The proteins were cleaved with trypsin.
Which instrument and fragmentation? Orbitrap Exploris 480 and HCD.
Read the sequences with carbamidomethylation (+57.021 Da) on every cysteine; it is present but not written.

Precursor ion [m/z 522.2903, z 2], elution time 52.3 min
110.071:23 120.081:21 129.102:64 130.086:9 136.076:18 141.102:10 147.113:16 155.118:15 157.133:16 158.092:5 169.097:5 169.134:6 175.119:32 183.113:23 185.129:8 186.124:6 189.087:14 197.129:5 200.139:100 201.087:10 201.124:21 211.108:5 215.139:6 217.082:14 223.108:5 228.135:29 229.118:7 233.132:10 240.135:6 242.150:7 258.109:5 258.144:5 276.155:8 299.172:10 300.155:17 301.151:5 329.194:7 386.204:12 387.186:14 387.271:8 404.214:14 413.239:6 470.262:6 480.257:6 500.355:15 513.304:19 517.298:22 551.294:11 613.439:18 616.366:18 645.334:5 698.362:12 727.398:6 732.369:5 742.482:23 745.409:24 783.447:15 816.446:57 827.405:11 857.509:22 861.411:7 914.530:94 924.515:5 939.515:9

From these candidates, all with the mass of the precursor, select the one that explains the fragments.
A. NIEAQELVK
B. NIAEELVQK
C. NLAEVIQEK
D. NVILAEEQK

NLAEVIQEK, candidate C. For the b and y ions, the match counts are 4 for A, 6 for B, 9 for C and 2 for D.

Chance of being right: 0.99
Ions assigned: 200.139 is a2, 129.102 is y1-H2O, 816.446 is y7, 228.135 is b2, 745.409 is y6, 517.298 is y4, 616.366 is y5, 300.155 is internal-AEV, 147.113 is y1, 387.186 is y3-NH3, 404.214 is y3, 386.204 is y3-H2O, 299.172 is b3, 130.086 is y1-NH3, 276.155 is y2, 727.398 is y6-H2O, 413.239 is internal-LAEV, 470.262 is internal-EVIQ, 258.144 is y2-H2O, 211.108 is b2-NH3